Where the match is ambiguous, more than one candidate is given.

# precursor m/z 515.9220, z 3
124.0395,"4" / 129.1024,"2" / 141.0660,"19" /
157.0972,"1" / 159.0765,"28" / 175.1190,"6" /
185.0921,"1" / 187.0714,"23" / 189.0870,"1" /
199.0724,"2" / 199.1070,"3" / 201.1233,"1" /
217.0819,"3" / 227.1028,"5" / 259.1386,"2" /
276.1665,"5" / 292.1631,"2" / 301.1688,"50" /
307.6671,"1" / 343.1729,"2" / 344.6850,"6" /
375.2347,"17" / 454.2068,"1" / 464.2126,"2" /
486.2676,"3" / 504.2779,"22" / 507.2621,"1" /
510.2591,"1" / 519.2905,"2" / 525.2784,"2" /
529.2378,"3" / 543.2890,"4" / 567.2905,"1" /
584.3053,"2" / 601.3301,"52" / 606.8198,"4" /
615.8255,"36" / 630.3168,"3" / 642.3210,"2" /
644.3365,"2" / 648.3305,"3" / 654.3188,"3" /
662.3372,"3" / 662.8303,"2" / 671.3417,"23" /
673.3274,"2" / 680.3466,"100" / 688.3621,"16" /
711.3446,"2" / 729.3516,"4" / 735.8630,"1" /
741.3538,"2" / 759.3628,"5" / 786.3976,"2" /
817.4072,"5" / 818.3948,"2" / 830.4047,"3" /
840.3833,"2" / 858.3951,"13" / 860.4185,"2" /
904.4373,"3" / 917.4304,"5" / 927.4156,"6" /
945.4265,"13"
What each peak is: int(SP-CO) at 157.0972 | a2 at 159.0765 | y1 at 175.1190 | int(SP) at 185.0921 | b2 at 187.0714 | int(SE-CO) at 189.0870 | int(SE-H2O) at 199.0724 | int(PE-CO) at 199.1070 | int(IS) at 201.1233 | int(SE) at 217.0819 | int(PE) at 227.1028 | y2-NH3 at 259.1386 | y2 at 276.1665 | y5-H2O^2+ at 292.1631 | y5^2+ at 301.1688 | int(EGR) at 343.1729 | y6^2+ at 344.6850 | y3 at 375.2347 | b9-H2O^2+ at 464.2126 | y4-H2O at 486.2676 | y4 at 504.2779 | b5 at 529.2378 | y5-NH3 at 584.3053 | y5 at 601.3301 | y11-H2O^2+ at 606.8198 | y11^2+ at 615.8255 | b6 at 642.3210 | y6-NH3 at 671.3417 | y12^2+ at 680.3466 | y6 at 688.3621 | b7-H2O at 711.3446 | b7 at 729.3516 | y13-H2O^2+ at 735.8630 | y7 at 817.4072 | a8 at 830.4047 | b8-H2O at 840.3833 | b8 at 858.3951 | y8 at 904.4373 | a9 at 917.4304 | b9-H2O at 927.4156 | b9 at 945.4265
Best match: GEEGRISESPEVTR [near certain]
Modified residues: none; Theoretical neutral mass: 1544.7431 Da; Precursor error: +0.7 ppm; Bond coverage: 11 of 13; Neutral mass: 1544.744 Da

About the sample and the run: The sample: run type: standard. Spectra were acquired by HCD fragmentation. No biological sample was used; the peptides were synthesised.